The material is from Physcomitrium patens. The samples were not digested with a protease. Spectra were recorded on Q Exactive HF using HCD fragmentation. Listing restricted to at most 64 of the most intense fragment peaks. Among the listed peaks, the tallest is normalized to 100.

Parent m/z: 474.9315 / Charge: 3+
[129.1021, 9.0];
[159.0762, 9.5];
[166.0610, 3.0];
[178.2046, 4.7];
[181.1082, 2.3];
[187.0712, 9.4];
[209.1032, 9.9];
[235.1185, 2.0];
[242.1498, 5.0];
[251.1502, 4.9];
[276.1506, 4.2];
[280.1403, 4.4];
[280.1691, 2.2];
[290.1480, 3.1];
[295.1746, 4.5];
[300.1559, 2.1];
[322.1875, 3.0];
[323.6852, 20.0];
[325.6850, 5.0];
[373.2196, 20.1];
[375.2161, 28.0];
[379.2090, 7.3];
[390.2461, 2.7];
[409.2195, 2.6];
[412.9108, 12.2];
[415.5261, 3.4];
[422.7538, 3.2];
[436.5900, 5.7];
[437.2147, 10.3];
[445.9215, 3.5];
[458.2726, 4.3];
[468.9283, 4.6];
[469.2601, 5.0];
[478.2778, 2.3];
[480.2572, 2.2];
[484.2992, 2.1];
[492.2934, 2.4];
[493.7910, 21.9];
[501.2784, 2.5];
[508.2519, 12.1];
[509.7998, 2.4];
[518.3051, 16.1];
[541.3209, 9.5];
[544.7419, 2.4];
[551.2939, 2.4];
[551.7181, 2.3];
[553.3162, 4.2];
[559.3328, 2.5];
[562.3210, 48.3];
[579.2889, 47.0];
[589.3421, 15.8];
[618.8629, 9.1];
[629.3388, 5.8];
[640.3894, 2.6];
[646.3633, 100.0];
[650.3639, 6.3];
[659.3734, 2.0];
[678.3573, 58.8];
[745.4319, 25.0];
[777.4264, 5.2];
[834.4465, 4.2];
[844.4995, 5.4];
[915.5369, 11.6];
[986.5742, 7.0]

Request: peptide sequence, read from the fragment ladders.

Charge 3+ and m/z 474.9315 put the neutral mass of the precursor at 1421.773 Da.

The y series is read from the C-terminus and starts from water plus a proton (19.018):
y ion 390.2461: +371.2283 = a gap, not read here
y ion 518.3051: +128.0590 = Q
y ion 589.3421: +71.0370 = A
y ion 646.3633: +57.0212 = G
y ion 745.4319: +99.0686 = V
y ion 844.4995: +99.0676 = V
y ion 915.5369: +71.0374 = A
y ion 986.5742: +71.0373 = A
Step from the last y ion to MH+: 436.21 = a gap, not read here

b series, N-terminal residue first, counted from a proton (1.007):
b ion 187.0712: +186.0639 = a gap consistent with W, or A + D, or E + G
b ion 300.1559: +113.0847 = L/I
b ion 437.2147: +137.0588 = H
b ion 508.2519: +71.0372 = A
b ion 579.2889: +71.0370 = A
b ion 678.3573: +99.0684 = V
b ion 777.4264: +99.0691 = V
b ion 834.4465: +57.0201 = G

Putting the steps together: <gap 186.0639>LHAAVVGAQ<gap 371.2283>. This is not a full sequence. Leu and Ile weigh the same, so both are written L.

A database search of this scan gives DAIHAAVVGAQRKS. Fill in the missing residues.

The gap of 186.0639 is DA, calculated 186.064.
The gap of 371.2283 is RKS, calculated 371.228.
Whole peptide: calculated 1421.774 Da, measured 1421.773.

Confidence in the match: 0.99
Fragment assignments: 390.2461: y3, 518.3051: y4, 589.3421: y5, 295.1746: y5++, 646.3633: y6, 323.6852: y6++, 745.4319: y7, 373.2196: y7++, 844.4995: y8, 422.7538: y8++, 915.5369: y9, 458.2726: y9++, 986.5742: y10, 493.7910: y10++, 562.3210: y11++, 375.2161: y11+++, 618.8629: y12++, 412.9108: y12+++, 436.5900: y13+++, 187.0712: b2, 300.1559: b3, 437.2147: b4, 508.2519: b5, 579.2889: b6, 290.1480: b6++, 678.3573: b7, 777.4264: b8, 834.4465: b9, 659.3734: b13++, 501.2784: y4-NH3, 629.3388: y6-NH3, 553.3162: y11-H2O++, 650.3639: b13-H2O++, 159.0762: a2, 409.2195: a4, 480.2572: a5, 551.2939: a6, 468.9283: p-H2O+++, 469.2601: p-NH3+++, 181.1082: internal HA-CO, 209.1032: internal HA, 242.1498: internal AAV, 251.1502: internal IH, 280.1403: internal HAA, 322.1875: internal AIH, 379.2090: internal HAAV, 484.2992: internal AQRK